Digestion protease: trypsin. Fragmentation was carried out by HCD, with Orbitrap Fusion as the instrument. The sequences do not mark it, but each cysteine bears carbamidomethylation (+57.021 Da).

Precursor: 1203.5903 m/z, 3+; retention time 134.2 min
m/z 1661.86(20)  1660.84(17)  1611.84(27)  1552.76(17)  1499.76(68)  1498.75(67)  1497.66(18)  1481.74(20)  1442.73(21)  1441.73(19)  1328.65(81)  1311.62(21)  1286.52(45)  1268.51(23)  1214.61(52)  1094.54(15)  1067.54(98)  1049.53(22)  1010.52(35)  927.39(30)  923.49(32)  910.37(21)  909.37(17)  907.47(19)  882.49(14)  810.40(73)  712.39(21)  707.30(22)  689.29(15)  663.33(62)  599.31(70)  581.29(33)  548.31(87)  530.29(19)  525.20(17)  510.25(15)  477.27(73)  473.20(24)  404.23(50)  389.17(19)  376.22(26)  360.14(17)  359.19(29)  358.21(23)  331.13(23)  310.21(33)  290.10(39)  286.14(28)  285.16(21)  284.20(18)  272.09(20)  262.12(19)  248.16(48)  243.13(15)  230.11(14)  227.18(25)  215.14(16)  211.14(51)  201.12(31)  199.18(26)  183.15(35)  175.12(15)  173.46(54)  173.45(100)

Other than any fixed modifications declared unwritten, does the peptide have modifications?
No modification to report.

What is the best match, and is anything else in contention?
AASNESFGYTEEPLVSSDIIGINFGSLFDATQTK - 90%

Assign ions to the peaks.
248.16 = y2, 376.22 = y3, 477.27 = y4, 548.31 = y5, 663.33 = y6, 810.40 = y7, 923.49 = y8, 1010.52 = y9, 1067.54 = y10, 1214.61 = y11, 1328.65 = y12, 1441.73 = y13, 1498.75 = y14, 1611.84 = y15, 230.11 = b3, 473.20 = b5, 707.30 = b7, 927.39 = b9, 1286.52 = b12, 358.21 = y3-H2O, 359.19 = y3-NH3, 530.29 = y5-H2O, 1049.53 = y10-H2O, 1311.62 = y12-NH3, 1481.74 = y14-NH3, 689.29 = b7-H2O, 909.37 = b9-H2O, 1268.51 = b12-H2O, 183.15 = internal PL-CO, 199.18 = internal II-CO, 201.12 = internal SL, 211.14 = internal PL, 227.18 = internal II, 262.12 = internal NF, 272.09 = internal SSD-H2O, 284.20 = internal IIG, 285.16 = internal GIN, 290.10 = internal SSD, 310.21 = internal PLV, 331.13 = internal SNE, 360.14 = internal TEE, 389.17 = internal VSSD, 599.31 = internal PLVSSD, 1442.73 = y13 isotope, 1499.76 = y14 isotope